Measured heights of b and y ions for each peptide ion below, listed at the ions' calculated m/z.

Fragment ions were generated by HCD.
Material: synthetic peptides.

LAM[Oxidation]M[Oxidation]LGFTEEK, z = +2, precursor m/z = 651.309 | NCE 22
559.249/100 [y9++]
710.336/48 [y6]
594.767/38 [y10++]
970.455/24 [y8]
592.283/19 [b5]
823.420/17 [y7]
1117.490/15 [y9]
506.246/13 [y4]
276.155/12 [y2]
332.164/10 [b3]
479.199/10 [b4]
185.128/10 [b2]
653.314/10 [y5]
405.198/6 [y3]
796.373/6 [b7]
147.113/6 [y1]
1188.527/5 [y10]
649.305/4 [b6]
1026.464/4 [b9]
1155.506/4 [b10]
897.421/3 [b8]

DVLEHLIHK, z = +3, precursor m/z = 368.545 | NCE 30
324.203/100 [y5++]
445.266/95 [y7++]
284.172/64 [y2]
647.399/62 [y5]
147.113/58 [y1]
397.256/40 [y3]
510.340/40 [y4]
215.103/36 [b2]
388.724/24 [y6++]
776.441/15 [y6]
494.801/6 [y8++]

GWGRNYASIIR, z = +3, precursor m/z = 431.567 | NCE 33
525.296/100 [y9++]
488.319/59 [y4]
175.119/26 [y1]
559.356/17 [y5]
288.203/16 [y2]
401.287/11 [y3]
244.108/11 [b2]
571.274/5 [b5]
836.462/4 [y7]
734.337/3 [b6]
722.420/3 [y6]
457.231/3 [b4]
496.785/2 [y8++]
805.374/1 [b7]
618.336/1 [y10++]
367.672/1 [b6++]
201.147/1 [y3++]
892.406/1 [b8]
244.663/1 [y4++]
286.140/1 [b5++]
229.119/1 [b4++]
301.130/1 [b3]

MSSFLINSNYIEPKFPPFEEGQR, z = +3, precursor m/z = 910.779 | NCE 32
959.458/100 [y8]
1331.674/63 [y11]
1026.495/31 [y17++]
1083.037/28 [y18++]
1106.526/21 [y9]
480.233/20 [y8++]
219.080/16 [b2]
862.405/15 [y7]
1460.717/14 [y12]
666.341/11 [y11++]
1139.579/11 [y19++]
175.119/10 [y1]
969.473/10 [y16++]
306.112/9 [b3]
360.199/8 [y3]
868.936/6 [y14++]
566.264/6 [b5]
1573.801/5 [y13]
787.404/5 [y13++]
453.180/5 [b4]

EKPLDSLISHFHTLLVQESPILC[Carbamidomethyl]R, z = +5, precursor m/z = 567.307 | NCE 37
658.370/100 [y5]
448.234/77 [y3]
561.318/41 [y4]
329.689/37 [y5++]
335.150/15 [y2]
175.119/15 [y1]
745.403/14 [y6]
866.475/13 [b15++]
809.933/8 [b14++]
753.391/8 [b13++]
916.009/7 [b16++]
540.291/5 [b14+++]
502.596/4 [b13+++]
258.145/4 [b2]
874.445/4 [y7]
702.867/3 [b12++]
577.986/3 [b15+++]
583.309/3 [b5]
783.425/2 [b7]
783.427/2 [y13++]
634.338/2 [b11++]
1002.504/2 [y8]
468.282/2 [b4]
224.620/1 [y3++]
373.205/1 [y6++]
670.341/1 [b6]
281.163/1 [y4++]